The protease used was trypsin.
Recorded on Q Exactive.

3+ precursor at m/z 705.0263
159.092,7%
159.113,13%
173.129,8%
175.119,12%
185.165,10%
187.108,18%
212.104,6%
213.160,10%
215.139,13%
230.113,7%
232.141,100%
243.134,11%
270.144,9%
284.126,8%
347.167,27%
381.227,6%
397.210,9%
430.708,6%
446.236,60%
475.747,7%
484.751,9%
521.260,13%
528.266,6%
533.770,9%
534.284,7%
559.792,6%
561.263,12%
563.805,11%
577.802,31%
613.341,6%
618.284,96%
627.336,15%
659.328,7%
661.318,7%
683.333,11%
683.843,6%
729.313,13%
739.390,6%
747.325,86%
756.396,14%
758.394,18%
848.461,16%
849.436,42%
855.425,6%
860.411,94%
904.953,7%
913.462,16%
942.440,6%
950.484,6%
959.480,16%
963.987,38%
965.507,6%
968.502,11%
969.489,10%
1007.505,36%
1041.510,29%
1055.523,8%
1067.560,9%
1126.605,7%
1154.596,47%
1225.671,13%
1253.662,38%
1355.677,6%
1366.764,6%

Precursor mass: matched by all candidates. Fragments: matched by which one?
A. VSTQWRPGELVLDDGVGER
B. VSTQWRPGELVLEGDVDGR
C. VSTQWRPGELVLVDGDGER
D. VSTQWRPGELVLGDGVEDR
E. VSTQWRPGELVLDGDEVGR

VSTQWRPGELVLEGDVDGR (B). Number of matched b and y ions: 20 for A, 24 for B, 20 for C, 20 for D and 21 for E.

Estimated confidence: 99%
Fragment ions: 175.12 (y1), 232.14 (y2), 347.17 (y3), 446.24 (y4), 561.26 (y5), 618.28 (y6), 747.33 (y7), 860.41 (y8), 430.71 (y8²⁺), 959.48 (y9), 1355.68 (y13), 756.40 (y14²⁺), 849.44 (y15²⁺), 913.46 (y16²⁺), 963.99 (y17²⁺), 1007.51 (y18²⁺), 187.11 (b2), 758.39 (b6), 1041.51 (b9), 521.26 (b9²⁺), 1154.60 (b10), 577.80 (b10²⁺), 1253.66 (b11), 627.34 (b11²⁺), 729.31 (y7-H2O), 904.95 (y16-NH3²⁺), 270.14 (b3-H2O), 739.39 (b13-H2O²⁺), 159.11 (a2), 1126.61 (a10), 1225.67 (a11), 185.17 (internal LV-CO), 212.10 (internal TQ-H2O), 213.16 (internal LV), 215.14 (internal EL-CO), 230.11 (internal TQ), 243.13 (internal EL), 284.13 (internal PGE), 397.21 (internal PGEL), 159.09 (imm(W))